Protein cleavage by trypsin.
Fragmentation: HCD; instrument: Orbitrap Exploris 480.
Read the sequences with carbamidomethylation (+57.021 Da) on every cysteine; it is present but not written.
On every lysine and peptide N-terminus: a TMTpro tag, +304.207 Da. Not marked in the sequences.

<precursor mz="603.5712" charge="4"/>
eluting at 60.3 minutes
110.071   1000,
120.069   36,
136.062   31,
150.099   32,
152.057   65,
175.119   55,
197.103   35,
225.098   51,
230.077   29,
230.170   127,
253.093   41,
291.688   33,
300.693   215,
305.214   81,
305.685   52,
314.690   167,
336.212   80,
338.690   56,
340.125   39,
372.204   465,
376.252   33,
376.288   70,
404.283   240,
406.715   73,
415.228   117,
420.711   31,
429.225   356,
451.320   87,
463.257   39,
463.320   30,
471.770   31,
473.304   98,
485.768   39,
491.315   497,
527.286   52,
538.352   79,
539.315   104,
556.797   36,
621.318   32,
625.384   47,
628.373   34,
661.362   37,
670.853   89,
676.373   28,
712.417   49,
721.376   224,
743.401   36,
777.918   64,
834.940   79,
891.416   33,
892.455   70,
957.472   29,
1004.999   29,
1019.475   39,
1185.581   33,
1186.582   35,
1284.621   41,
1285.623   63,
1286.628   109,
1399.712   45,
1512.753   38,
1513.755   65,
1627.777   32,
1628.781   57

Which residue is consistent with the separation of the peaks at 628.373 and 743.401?
Gap: 115.028 | Match: aspartate (D) | Residue mass: 115.027

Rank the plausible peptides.
1) VSHDNLTVERDESSSK (very strong, 99%)

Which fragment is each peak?
110.071: immonium H | 491.315: b2 | 372.204: b4(2+) | 429.225: b5(2+) | 404.283: b1 | 721.376: y10(2+) | 314.690: b3(2+) | 473.304: b2-H2O | 670.853: y9(2+) | 451.320: y1 | 305.214: intact tag | 538.352: y2 | 834.940: y12(2+) | 376.288: a1 | 892.455: y13(2+) | 777.918: y11(2+) | 305.685: b3-H2O(2+) | 527.286: b7-H2O(2+) | 225.098: int SH | 712.417: y4 | 625.384: y3 | 253.093: int HD | 485.768: b6(2+) | 340.125: int SHD | 743.401: b4 | 556.797: y7(2+) | 197.103: int SH-CO | 628.373: b3 | 621.318: y8(2+) | 420.711: b5-NH3(2+) | 463.320: a2 | 230.077: int DN

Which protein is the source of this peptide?
E3 ubiquitin-protein ligase Midline-1 (MID1, O15344), residues 499 to 514.

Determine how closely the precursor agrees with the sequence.
Theory gives m/z 603.5719; the error is then -1.2 ppm.

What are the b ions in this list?
b1, b2, b3, b4, b5 and b6.